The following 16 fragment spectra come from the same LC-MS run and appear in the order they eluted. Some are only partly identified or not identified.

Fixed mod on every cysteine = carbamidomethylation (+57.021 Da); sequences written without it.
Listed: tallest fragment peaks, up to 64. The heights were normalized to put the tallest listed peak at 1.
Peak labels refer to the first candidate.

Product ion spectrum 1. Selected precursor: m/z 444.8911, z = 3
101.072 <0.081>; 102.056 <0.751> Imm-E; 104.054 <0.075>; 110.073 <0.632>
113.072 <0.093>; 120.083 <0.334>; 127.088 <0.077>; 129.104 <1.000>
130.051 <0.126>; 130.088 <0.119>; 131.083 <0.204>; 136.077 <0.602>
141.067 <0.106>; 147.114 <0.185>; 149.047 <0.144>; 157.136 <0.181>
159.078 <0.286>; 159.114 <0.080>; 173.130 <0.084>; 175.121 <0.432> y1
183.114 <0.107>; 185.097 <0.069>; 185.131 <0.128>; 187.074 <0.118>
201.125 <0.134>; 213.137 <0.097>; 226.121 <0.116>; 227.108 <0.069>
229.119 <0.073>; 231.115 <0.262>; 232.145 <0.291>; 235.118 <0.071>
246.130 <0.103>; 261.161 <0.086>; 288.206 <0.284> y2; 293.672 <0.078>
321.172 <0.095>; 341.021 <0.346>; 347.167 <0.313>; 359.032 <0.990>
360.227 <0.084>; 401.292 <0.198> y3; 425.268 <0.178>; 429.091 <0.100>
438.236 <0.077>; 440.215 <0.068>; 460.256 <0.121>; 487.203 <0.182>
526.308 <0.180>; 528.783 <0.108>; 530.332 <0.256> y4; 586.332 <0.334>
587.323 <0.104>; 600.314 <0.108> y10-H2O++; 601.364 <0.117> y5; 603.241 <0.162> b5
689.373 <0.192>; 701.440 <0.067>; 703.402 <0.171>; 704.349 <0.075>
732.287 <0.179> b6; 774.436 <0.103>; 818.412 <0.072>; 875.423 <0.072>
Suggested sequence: DRDSEEAEIIR [fairly confident, 90%]

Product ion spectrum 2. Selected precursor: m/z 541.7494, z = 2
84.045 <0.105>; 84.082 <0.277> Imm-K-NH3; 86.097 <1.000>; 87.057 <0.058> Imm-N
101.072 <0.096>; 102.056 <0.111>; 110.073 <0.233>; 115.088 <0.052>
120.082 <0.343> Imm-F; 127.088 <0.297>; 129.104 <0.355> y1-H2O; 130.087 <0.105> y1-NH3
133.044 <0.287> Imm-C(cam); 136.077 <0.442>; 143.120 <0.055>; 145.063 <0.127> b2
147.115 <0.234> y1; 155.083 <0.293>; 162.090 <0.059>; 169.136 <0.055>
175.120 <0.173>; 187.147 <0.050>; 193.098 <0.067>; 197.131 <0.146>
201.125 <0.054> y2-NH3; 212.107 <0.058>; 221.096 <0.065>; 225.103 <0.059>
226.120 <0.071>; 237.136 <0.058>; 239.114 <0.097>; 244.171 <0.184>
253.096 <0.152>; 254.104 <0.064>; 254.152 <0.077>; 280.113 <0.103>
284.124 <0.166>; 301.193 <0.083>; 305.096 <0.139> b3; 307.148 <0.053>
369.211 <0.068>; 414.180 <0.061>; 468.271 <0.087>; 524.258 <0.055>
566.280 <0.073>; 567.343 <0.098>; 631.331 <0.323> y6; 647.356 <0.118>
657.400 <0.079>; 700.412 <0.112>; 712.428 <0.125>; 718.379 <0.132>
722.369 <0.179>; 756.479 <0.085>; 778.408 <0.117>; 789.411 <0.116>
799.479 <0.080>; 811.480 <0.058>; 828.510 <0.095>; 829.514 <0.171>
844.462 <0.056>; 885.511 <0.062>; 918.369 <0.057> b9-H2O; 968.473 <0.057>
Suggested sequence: SGCFPNMAAK [tentative, 50%]

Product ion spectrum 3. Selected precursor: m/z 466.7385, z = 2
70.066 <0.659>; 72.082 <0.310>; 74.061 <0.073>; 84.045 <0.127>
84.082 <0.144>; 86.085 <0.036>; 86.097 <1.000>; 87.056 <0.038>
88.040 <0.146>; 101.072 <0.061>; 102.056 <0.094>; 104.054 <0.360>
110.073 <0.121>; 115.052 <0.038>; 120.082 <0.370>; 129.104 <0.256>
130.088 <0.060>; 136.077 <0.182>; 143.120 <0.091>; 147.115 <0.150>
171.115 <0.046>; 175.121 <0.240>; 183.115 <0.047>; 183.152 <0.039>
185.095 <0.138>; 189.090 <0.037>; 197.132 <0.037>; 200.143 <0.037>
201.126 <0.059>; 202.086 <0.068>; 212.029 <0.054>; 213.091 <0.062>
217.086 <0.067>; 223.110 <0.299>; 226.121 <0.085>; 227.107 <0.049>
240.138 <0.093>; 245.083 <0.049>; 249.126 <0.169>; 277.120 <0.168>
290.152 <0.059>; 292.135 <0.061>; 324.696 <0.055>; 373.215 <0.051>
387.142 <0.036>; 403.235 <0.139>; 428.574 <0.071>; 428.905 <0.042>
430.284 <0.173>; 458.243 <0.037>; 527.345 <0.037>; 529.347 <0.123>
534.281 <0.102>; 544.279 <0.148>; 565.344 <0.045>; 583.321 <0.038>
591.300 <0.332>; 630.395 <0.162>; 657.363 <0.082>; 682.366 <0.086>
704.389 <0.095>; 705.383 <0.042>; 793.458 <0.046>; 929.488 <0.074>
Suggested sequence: no confident match

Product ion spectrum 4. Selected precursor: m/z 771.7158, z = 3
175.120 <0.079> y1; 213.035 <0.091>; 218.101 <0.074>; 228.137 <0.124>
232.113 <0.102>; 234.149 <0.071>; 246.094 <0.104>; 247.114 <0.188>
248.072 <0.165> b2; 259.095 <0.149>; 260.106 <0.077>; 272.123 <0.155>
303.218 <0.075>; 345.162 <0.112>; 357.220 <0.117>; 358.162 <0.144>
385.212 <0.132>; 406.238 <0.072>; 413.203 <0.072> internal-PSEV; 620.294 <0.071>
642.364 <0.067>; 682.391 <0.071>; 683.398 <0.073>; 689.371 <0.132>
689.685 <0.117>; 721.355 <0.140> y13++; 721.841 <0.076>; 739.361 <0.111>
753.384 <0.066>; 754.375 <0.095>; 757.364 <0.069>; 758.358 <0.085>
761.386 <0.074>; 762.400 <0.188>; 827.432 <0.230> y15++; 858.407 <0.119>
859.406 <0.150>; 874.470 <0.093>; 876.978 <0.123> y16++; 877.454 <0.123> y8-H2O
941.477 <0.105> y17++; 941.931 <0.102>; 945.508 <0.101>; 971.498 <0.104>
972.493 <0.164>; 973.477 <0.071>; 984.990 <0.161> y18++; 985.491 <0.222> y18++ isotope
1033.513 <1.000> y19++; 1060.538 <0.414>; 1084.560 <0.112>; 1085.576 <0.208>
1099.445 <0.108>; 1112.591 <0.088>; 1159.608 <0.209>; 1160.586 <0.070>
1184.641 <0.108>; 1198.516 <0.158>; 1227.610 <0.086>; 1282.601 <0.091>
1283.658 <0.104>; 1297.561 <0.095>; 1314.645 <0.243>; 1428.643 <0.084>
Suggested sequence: SCPSEVLVCTTSPDRPGPPTR [fairly confident, 90%]

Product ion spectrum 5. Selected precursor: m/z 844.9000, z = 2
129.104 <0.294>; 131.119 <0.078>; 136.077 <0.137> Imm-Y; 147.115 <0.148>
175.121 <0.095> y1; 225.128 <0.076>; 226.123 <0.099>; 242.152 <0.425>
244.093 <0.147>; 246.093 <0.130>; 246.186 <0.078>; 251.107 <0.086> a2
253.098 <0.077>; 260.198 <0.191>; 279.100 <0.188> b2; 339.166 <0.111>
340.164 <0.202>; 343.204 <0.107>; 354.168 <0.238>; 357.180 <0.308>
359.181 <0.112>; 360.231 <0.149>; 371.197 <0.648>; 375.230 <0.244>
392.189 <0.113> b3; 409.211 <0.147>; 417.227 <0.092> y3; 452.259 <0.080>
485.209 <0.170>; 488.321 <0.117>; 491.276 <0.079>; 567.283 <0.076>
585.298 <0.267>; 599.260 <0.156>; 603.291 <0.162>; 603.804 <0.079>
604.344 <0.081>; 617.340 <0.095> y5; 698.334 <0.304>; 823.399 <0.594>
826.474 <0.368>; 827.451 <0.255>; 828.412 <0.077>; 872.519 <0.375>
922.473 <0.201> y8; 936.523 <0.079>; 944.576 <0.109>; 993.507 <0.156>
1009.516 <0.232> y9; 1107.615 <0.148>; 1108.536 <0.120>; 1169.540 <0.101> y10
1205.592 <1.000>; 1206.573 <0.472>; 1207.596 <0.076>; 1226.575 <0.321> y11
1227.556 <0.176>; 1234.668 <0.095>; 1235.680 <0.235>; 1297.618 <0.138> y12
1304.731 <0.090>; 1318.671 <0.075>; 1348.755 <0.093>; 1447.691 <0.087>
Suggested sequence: YDIAGCSGTFTVQNR [fairly confident, 90%]

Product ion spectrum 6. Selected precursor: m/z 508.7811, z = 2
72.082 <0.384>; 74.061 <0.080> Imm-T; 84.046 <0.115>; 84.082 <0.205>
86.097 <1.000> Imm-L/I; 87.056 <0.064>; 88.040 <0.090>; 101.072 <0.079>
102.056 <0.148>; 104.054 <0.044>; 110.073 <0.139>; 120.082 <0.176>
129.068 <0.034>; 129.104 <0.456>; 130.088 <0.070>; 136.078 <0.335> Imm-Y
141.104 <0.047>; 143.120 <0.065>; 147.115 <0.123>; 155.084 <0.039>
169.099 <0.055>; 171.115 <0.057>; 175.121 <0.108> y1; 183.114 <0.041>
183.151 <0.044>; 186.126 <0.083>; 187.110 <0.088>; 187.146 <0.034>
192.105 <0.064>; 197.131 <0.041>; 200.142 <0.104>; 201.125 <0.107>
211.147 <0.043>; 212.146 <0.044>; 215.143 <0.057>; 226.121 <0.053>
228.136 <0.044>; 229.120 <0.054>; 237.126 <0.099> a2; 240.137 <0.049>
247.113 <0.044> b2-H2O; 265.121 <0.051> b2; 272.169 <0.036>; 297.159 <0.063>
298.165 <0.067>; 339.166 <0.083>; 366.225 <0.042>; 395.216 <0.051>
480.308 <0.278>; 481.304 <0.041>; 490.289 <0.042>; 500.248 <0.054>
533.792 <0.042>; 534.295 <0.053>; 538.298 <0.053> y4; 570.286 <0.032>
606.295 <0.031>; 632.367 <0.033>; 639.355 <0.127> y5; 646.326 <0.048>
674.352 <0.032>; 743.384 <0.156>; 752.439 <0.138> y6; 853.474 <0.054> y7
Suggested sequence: YTLTSLYR [leaning, 80%]

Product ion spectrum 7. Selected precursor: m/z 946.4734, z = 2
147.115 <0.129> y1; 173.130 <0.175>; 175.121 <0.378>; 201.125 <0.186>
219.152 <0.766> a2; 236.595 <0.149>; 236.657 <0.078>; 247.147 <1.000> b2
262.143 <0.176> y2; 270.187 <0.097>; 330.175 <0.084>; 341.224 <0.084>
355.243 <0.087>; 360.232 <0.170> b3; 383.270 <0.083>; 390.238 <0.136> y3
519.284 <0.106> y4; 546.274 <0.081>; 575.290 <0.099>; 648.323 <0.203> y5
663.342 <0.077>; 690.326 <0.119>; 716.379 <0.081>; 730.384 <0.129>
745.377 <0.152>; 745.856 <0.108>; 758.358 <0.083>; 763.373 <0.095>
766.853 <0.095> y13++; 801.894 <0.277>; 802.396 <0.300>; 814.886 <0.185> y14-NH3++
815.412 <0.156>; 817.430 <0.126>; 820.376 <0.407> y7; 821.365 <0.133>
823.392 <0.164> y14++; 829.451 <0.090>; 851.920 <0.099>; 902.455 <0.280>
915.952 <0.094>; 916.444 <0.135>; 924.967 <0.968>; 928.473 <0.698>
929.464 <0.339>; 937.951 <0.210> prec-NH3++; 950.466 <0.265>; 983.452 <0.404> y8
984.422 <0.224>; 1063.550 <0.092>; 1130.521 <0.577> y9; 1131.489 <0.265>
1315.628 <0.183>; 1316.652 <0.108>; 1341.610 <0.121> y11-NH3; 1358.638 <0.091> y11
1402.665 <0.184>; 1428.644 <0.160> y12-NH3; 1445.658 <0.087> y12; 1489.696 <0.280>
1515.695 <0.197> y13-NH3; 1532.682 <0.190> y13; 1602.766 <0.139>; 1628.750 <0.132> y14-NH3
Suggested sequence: FVLSSGK[Carbamyl]FYGDEEKDK [fairly confident, 90%]

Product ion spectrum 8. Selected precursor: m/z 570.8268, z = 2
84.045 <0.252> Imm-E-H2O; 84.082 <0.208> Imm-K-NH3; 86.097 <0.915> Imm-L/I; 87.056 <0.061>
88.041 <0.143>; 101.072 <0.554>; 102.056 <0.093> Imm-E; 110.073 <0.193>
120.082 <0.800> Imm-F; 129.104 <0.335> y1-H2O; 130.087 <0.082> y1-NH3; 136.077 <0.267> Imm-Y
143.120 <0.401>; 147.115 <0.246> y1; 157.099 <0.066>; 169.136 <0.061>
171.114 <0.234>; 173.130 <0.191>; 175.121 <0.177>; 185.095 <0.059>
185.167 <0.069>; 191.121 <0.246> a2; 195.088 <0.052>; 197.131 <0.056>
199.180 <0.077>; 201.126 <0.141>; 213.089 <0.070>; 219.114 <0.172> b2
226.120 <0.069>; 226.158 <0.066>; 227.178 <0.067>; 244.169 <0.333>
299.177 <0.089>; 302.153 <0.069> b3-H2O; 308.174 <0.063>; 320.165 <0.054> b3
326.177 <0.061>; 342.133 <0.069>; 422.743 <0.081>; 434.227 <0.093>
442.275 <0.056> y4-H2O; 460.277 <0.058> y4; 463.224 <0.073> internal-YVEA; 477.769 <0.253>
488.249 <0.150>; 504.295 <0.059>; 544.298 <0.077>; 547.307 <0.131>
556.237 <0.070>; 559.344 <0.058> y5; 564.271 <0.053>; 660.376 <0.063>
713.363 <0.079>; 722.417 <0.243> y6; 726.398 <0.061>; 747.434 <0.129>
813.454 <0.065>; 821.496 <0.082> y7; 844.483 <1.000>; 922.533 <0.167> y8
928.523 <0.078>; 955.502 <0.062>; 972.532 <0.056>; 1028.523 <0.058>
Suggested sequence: FATVYVEAIK [fairly confident, 95%]

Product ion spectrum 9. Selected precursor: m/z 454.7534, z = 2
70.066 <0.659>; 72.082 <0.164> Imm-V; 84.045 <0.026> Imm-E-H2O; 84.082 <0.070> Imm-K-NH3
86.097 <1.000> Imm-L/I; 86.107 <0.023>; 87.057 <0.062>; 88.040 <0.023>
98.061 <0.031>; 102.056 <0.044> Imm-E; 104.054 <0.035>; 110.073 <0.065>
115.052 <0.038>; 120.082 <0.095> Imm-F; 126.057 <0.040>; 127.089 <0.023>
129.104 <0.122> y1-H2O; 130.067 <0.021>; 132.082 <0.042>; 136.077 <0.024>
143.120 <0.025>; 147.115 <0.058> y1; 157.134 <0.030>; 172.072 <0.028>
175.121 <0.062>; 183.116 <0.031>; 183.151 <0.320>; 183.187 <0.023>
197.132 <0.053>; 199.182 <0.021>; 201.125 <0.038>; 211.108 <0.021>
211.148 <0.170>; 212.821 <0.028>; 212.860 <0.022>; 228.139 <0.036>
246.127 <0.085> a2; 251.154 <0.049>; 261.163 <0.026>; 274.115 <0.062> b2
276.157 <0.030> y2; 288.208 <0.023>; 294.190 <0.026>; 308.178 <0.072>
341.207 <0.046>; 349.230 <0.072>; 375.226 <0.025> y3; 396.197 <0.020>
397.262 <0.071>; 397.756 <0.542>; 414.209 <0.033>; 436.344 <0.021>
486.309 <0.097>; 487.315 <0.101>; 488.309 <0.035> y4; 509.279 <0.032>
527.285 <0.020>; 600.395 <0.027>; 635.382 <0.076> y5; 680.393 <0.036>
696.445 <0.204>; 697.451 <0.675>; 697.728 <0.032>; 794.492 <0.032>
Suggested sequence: SWFLVEK [leaning, 70%]

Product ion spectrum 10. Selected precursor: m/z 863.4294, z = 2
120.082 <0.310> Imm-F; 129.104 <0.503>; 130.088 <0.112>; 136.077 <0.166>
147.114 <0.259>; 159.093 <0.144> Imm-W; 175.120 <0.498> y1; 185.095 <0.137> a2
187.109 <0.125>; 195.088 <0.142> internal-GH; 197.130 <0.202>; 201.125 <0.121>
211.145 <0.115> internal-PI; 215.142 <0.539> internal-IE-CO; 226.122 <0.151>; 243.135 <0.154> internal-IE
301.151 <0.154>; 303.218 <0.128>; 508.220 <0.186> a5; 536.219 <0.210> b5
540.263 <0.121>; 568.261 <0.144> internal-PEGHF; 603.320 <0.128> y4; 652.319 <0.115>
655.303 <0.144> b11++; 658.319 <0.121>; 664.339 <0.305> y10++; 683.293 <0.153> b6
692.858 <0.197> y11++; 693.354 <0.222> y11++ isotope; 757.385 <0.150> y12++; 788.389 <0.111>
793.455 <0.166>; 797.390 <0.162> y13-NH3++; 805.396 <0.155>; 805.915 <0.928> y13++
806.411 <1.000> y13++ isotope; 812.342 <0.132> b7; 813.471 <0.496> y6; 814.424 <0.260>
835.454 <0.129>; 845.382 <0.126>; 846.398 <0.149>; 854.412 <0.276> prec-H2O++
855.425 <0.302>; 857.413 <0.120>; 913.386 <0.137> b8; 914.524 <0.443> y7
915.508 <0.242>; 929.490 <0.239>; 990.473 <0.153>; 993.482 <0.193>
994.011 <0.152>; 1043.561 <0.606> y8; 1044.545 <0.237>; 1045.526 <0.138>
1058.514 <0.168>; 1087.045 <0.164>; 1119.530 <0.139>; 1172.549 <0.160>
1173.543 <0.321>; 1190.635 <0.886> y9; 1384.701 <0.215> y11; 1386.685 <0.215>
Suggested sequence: DPEGHFETPIWIER [confident, 99%]

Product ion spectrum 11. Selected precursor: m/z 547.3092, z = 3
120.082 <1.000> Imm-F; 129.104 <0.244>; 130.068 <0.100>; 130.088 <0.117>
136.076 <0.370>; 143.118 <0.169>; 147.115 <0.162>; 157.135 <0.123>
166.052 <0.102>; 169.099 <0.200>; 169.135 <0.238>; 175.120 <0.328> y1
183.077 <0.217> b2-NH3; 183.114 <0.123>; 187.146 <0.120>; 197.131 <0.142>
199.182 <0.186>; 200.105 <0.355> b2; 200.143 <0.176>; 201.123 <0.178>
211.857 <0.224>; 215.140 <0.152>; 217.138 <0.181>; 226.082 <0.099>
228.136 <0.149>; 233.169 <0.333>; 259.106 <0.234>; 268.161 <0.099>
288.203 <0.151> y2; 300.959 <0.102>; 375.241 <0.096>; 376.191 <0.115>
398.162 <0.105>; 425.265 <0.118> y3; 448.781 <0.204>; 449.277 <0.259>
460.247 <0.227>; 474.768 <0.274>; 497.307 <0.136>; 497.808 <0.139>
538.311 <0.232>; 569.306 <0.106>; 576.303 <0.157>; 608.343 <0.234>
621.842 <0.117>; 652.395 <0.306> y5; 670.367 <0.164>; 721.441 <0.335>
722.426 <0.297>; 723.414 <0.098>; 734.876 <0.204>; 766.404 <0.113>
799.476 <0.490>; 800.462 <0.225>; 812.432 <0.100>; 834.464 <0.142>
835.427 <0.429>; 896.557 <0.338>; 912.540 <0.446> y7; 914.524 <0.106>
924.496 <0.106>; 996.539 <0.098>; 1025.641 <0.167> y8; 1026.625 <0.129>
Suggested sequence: AQENATLLFNIHLR [confident, 99%]

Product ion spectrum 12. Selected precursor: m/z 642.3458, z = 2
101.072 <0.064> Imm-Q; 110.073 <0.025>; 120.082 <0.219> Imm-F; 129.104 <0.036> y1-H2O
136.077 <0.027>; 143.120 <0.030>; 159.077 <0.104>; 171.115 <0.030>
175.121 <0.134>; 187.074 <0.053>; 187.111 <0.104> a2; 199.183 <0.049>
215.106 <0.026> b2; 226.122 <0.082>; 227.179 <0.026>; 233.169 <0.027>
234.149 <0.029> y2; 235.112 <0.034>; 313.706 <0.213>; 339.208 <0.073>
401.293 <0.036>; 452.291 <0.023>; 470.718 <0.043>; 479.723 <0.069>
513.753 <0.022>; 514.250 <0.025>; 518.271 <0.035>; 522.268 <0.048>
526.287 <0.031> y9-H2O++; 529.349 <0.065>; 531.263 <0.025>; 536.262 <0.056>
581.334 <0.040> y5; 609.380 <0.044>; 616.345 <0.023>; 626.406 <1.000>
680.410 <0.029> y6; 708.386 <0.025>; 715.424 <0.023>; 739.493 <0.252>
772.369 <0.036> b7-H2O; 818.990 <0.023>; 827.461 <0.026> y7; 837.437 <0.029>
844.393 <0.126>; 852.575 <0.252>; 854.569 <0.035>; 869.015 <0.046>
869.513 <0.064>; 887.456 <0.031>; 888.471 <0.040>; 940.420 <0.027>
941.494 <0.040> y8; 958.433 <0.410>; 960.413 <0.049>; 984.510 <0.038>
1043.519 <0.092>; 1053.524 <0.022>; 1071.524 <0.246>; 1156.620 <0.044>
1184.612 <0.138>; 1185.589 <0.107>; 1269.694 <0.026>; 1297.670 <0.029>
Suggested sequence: DVQNFVSFISK [tentative, 60%]

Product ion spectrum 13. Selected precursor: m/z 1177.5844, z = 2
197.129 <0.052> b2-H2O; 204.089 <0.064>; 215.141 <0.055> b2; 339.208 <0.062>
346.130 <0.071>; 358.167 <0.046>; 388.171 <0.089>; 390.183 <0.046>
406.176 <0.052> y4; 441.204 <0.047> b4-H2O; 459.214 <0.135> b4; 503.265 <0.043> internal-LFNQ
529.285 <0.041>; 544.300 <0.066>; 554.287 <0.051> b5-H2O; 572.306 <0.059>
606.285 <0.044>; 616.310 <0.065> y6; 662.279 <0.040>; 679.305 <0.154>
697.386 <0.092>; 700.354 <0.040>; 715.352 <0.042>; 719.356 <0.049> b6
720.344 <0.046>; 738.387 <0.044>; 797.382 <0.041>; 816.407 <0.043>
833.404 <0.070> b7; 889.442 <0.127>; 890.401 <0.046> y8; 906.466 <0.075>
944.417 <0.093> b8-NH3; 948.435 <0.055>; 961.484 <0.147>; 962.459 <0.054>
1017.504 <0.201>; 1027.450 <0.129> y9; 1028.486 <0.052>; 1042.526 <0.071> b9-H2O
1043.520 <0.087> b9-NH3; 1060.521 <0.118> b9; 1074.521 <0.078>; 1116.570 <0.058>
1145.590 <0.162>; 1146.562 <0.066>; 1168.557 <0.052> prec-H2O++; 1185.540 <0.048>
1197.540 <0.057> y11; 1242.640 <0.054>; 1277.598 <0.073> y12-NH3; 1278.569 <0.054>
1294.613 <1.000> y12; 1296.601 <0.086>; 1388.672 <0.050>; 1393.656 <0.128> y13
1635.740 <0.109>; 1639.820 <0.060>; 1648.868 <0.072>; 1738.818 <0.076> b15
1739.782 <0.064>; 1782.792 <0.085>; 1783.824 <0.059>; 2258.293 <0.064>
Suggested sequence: LTEDLFNQVPGIHCNPLQGAM [confident, 99%]

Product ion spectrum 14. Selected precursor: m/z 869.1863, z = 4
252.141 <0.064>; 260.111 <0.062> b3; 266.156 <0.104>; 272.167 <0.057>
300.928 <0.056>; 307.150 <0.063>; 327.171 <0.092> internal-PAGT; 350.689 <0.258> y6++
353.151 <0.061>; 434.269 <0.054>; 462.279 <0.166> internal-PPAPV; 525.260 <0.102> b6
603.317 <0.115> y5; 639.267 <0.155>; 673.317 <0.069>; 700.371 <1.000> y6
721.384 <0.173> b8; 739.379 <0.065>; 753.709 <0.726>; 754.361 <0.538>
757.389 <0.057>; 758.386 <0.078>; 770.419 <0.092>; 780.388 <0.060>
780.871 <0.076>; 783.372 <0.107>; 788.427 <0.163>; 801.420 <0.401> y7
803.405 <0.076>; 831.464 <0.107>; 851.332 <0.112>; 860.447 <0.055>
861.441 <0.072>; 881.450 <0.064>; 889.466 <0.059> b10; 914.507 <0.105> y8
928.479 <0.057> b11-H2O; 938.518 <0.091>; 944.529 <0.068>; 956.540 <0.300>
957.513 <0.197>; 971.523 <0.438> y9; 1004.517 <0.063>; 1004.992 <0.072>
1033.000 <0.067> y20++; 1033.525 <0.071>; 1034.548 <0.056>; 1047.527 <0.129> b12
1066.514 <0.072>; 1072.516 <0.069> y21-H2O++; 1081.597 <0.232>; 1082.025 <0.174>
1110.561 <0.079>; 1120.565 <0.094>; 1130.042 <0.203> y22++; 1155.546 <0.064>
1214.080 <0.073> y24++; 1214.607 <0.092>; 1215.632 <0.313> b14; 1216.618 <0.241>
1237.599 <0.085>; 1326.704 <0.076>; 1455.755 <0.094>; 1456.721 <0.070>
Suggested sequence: GAMPPAPVPAGTPAPPGPATMMPDGTLGLTPPTTER plus a sodium ion in place of a proton (+21.982 Da), site not determined [tentative, 40%]

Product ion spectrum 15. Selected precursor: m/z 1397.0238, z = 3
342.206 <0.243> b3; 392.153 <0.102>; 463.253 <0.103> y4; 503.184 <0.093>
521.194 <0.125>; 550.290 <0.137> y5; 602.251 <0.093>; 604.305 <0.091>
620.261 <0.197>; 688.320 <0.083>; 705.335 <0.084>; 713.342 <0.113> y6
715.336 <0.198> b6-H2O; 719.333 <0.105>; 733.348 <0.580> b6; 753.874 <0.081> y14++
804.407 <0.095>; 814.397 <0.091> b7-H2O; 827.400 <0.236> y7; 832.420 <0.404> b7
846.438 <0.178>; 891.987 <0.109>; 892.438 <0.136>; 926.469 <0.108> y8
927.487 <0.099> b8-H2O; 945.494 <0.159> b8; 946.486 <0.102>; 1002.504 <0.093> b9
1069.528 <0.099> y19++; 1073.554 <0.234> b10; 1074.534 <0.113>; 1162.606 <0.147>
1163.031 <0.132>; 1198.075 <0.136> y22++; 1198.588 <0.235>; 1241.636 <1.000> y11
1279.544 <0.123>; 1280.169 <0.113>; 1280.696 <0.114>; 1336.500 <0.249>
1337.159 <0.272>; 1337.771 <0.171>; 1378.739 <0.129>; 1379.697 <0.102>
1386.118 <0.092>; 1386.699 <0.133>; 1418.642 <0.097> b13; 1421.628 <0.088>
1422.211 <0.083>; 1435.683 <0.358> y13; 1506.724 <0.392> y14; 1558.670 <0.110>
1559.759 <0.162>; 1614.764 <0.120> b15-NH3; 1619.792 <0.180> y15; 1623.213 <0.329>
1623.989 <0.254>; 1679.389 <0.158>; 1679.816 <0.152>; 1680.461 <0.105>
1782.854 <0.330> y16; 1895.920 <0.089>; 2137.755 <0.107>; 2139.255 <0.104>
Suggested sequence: LVEFEDVLGACNAVNYAADNQIYIAGHPAFVNYSTSQK [confident, 99%]

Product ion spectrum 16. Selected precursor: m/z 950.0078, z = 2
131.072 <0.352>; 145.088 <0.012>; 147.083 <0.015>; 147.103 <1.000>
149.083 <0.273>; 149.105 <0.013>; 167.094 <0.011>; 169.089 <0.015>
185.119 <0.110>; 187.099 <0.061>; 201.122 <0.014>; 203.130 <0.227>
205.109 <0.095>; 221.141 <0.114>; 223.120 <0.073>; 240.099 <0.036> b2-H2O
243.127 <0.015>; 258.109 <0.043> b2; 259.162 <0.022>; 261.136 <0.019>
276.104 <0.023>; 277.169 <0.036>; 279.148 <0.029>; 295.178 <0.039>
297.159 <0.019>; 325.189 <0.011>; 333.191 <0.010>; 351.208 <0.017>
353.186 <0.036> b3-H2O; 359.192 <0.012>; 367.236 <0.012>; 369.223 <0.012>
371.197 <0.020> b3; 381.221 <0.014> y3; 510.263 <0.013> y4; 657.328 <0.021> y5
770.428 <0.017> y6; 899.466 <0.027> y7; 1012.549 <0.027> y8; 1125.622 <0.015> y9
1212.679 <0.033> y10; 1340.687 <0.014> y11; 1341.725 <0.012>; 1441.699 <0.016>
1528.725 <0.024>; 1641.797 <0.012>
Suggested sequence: EQLSTQSLIELFESFK [fairly confident, 90%]

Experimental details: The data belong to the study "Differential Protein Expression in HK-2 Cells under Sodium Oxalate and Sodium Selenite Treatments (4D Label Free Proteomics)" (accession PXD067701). The material is from Homo sapiens. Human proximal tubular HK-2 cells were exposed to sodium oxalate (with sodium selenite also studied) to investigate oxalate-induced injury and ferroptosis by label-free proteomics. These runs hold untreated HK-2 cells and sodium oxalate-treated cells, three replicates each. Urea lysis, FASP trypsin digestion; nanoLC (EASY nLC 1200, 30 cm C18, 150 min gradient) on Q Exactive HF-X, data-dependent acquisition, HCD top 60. Experimental condition: strain: HK-2; material: cells. Digest: trypsin. Note that fragmentation was by HCD.